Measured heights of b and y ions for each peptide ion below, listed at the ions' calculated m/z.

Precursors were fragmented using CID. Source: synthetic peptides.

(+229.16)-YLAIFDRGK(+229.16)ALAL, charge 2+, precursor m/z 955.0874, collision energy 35
393.234	24 b1
479.324	21 y7 2+
506.318	29 b2
554.821	2 b7 2+
577.355	50 b3
583.332	1 b8 2+
610.372	2 y9 2+
666.914	2 y10 2+
690.439	31 b4
702.432	6 y11 2+
744.518	6 y5
758.974	7 y12 2+
761.961	25 b9 2+
797.479	54 b10 2+
801.540	19 y6
837.507	14 b5
854.022	100 b11 2+
889.540	51 b12 2+
957.641	24 y7
1072.668	8 y8
1108.635	9 b7
1165.657	3 b8
1219.736	20 y9
1332.820	13 y10
1403.857	17 y11
1516.941	13 y12
1522.915	2 b9
1593.952	1 b10

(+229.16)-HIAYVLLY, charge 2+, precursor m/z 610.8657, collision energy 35
295.165	4 y2
357.710	3 b4 2+
407.245	20 b5 2+
408.249	14 y3
463.787	100 b6 2+
507.318	1 y4
520.329	26 b7 2+
551.350	1 b3
714.414	3 b4
813.482	10 b5
926.566	13 b6

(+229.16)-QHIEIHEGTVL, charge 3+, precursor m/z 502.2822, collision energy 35
231.170	6 y2
248.147	7 b2 2+
304.690	7 b3 2+
358.229	2 b1
369.211	9 b4 2+
389.239	1 y4
425.753	60 b5 2+
449.237	100 y8 2+
494.282	12 b6 2+
495.288	19 b2
518.282	1 y5
558.804	9 b7 2+
587.314	12 b8 2+
608.372	1 b3
637.838	41 b9 2+
655.341	1 y6
687.372	81 b10 2+
737.414	2 b4
768.425	3 y7
850.498	3 b5
897.468	8 y8
1010.552	1 y9

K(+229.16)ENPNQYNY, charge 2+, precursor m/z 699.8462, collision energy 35
296.124	15 y2
406.727	2 b5 2+
459.187	20 y3
470.756	18 b6 2+
487.308	27 b2
552.288	51 b7 2+
587.246	14 y4
601.351	100 b3
609.309	76 b8 2+
798.342	44 y6
812.446	15 b5
912.385	17 y7
940.505	61 b6
1103.568	43 b7

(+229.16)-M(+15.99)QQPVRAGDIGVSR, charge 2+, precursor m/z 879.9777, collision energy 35
418.241	1 y4
531.325	100 y5
614.819	2 b9 2+
627.849	2 y12 2+
633.323	2 b3
691.879	1 y13 2+
774.410	3 y8
792.922	2 b13 2+
829.444	2 b5
985.545	1 b6
1126.633	1 y11
1228.631	61 b9
1341.715	1 b10
1584.837	2 b13

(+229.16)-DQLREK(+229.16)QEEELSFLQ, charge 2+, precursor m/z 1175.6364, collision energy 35
345.197	10 b1
473.256	2 b2
586.340	2 b3
678.904	4 b7 2+
742.441	4 b4
743.425	18 b8 2+
807.946	19 b9 2+
865.430	11 y7
871.484	8 b5
872.468	75 b10 2+
882.970	1 y12 2+
929.010	33 b11 2+
939.512	3 y13 2+
972.526	37 b12 2+
994.473	37 y8
1003.541	27 y14 2+
1046.060	63 b13 2+
1102.602	100 b14 2+
1122.531	3 y9
1228.741	5 b6
1356.800	4 b7
1479.789	7 y10
1485.843	6 b8
1608.832	2 y11
1614.885	4 b9
1743.928	4 b10
1764.933	2 y12
1857.012	3 b11
1944.044	1 b12

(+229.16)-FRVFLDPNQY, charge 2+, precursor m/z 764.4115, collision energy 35
310.140	3 y2
377.239	1 b1
424.183	2 y3
446.784	1 b5 2+
504.297	100 b6 2+
521.235	30 y4
533.340	1 b2
552.824	10 b7 2+
609.845	7 b8 2+
632.408	2 b3
636.262	3 y5
673.875	40 b9 2+
749.346	3 y6
779.477	2 b4
892.561	5 b5
1007.588	96 b6
1218.683	3 b8

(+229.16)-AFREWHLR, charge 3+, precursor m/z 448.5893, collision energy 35
175.119	47 y1
213.135	7 y3 2+
288.203	27 y2
301.207	20 b1
302.692	30 b3 2+
306.174	7 y4 2+
367.213	27 b4 2+
370.696	3 y5 2+
425.262	38 y3
460.253	9 b5 2+
522.280	27 y7 2+
528.782	100 b6 2+
585.325	88 b7 2+
604.377	4 b3
611.341	32 y4
733.419	3 b4
740.384	23 y5
919.499	1 b5
1056.558	1 b6

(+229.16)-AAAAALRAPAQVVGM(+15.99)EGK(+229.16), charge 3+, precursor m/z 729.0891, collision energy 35
433.297	50 y2
611.367	25 b11 2+
660.901	25 b12 2+
698.440	25 b6
709.375	50 y4
710.435	100 b13 2+
766.397	25 y5
876.985	50 b16 2+
943.030	25 y17 2+

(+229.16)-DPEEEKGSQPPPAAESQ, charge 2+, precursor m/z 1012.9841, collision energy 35
345.197	1 b1
434.188	1 y4
602.278	3 y6
699.331	6 y7
700.335	4 b4
796.384	100 y8
829.378	1 b5
831.912	10 b14 2+
896.434	12 b15 2+
924.442	2 y9
939.950	16 b16 2+
957.473	7 b6
1068.496	3 y11
1101.526	4 b8
1229.585	76 b9
1326.637	3 b10

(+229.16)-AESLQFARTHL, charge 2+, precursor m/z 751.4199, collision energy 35
269.161	2 y2
301.207	9 b1
370.208	5 y3
430.250	13 b2
517.282	8 b3
526.310	4 y4
566.819	17 b8 2+
597.347	5 y5
601.320	5 y10 2+
617.343	13 b9 2+
630.366	10 b4
685.873	100 b10 2+
744.415	6 y6
758.425	9 b5
872.474	8 y7
905.493	5 b6
976.530	6 b7
985.558	8 y8
1072.590	21 y9
1132.631	5 b8
1201.632	8 y10
1233.679	3 b9